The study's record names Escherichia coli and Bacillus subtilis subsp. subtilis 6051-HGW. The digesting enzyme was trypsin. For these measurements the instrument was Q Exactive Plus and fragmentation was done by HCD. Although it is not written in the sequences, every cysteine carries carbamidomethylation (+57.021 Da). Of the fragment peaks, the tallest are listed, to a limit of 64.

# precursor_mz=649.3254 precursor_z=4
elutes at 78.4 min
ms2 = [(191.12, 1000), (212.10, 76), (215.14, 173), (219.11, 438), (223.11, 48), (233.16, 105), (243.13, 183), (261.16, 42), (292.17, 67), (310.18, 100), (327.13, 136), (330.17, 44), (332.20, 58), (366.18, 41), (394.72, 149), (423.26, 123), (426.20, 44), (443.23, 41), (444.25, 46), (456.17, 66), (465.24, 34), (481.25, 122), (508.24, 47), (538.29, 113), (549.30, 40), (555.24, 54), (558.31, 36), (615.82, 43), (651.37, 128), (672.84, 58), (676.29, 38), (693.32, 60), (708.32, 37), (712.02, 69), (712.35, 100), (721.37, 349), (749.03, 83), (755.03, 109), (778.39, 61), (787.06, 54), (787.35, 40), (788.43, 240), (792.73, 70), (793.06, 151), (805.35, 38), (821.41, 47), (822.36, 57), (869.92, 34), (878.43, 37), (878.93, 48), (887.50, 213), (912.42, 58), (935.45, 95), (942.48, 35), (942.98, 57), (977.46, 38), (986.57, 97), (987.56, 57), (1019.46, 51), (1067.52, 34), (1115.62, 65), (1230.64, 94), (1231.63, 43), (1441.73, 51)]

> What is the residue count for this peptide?
Length: 22 residues.

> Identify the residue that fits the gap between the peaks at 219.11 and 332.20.
The residue mass of leucine or isoleucine (L/I) is 113.08, which matches the gap of 113.09.

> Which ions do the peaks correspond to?
310.18 y(2) +YK, 423.26 y(3) +L, 538.29 y(4) +D, 651.37 y(5) +I, 788.43 y(6) +H, 394.72 y(6)++, 887.50 y(7) +V, 444.25 y(7)++, 986.57 y(8) +V, 558.31 y(9)++ +E, 1230.64 y(10) +D, 615.82 y(10)++, 672.84 y(11)++ +N, 1441.73 y(12) +P, 721.37 y(12)++, 481.25 y(12)+++, 778.39 y(13)++ +N, 878.43 y(15)++ +EA, 942.48 y(16)++ +K, 1067.52 y(18)++ +SY, 712.02 y(18)+++, 755.03 y(19)+++ +E, 792.73 y(20)+++ +I, 219.11 b(2) +AF, 332.20 b(3) +I, 292.17 y(2)-H2O, 549.30 y(9)-H2O++, 869.92 y(15)-NH3++, 443.23 b(4)-H2O, 693.32 b(6)-H2O, 191.12 a(2), 212.10 int(NP), 215.14 int(IE-CO), 233.16 int(FI-CO), 243.13 int(IE), 261.16 int(FI), 327.13 int(PND), 330.17 int(IES), 366.18 int(HID), 456.17 int(PNDE), 465.24 int(EVVH), 508.24 int(ESYK), 555.24 int(PNDEV), 712.35 y(18)+++ isotope, 793.06 y(20)+++ isotope, 878.93 y(15)++ isotope, 942.98 y(16)++ isotope

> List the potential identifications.
AFIESYKEANPNDEVVHIDLYK (almost certain, 99%)

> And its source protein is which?
FMN-dependent NADH:quinone oxidoreductase 2 (azoR2, O32224, Bacillus subtilis), residues 25 to 46.

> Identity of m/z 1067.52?
The m/z 1067.52 peak is y(18)++, meaning the last 18 residues (SYKEANPNDEVVHIDLYK), charge 2+.

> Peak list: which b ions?
b2 and b3.